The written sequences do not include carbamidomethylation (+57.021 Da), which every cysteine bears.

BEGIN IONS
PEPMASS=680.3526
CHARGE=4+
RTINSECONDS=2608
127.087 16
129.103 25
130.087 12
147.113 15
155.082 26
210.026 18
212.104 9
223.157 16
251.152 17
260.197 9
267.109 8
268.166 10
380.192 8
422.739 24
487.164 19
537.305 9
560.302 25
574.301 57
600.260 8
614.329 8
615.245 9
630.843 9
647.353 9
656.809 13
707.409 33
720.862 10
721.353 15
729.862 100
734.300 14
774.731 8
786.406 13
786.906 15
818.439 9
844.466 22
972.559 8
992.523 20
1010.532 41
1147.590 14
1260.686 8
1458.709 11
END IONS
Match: GPLEHLYSLHIPNCDKHGLYNLK
Estimated confidence: secure, 99%
Monoisotopic mass: 2717.3748 Da
Precursor error: +2.4 ppm
Explained intensity: 86%
Bond coverage: 13 of 22
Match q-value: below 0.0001
From protein: Insulin-like growth factor-binding protein 2 (IGFBP2, P18065)
Protein positions: 248-270
Species: Homo sapiens
Measured neutral mass: 2717.381 Da
Identified fragments: 127.09 [a2], 129.10 [y1-H2O], 130.09 [y1-NH3], 147.11 [y1], 155.08 [b2], 212.10 [internal PN], 223.16 [internal HL-CO], 251.15 [internal HL], 260.20 [y2], 267.11 [internal EH], 268.17 [b3], 380.19 [internal LEH], 422.74 [y7^2], 487.16 [internal PNCD], 537.31 [y4], 574.30 [b10^2], 630.84 [b11^2], 647.35 [b6], 707.41 [y6], 720.86 [y12-H2O^2], 721.35 [y12-NH3^2], 729.86 [y12^2], 774.73 [y19^3], 786.41 [y13^2], 786.91 [y13^2+i], 844.47 [y7], 972.56 [y8], 992.52 [b9-H2O], 1010.53 [b9], 1147.59 [b10], 1260.69 [b11], 1458.71 [y12]

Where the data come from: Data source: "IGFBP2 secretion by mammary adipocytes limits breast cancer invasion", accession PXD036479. The sample material stems from Homo sapiens. Conditions of this sample: material: conditioned medium; extract: GFP-trap immunoprecipitation after DTBP cross-linking. Peptides were generated by digestion with trypsin. Fragmentation by HCD; spectra measured on Q Exactive HF.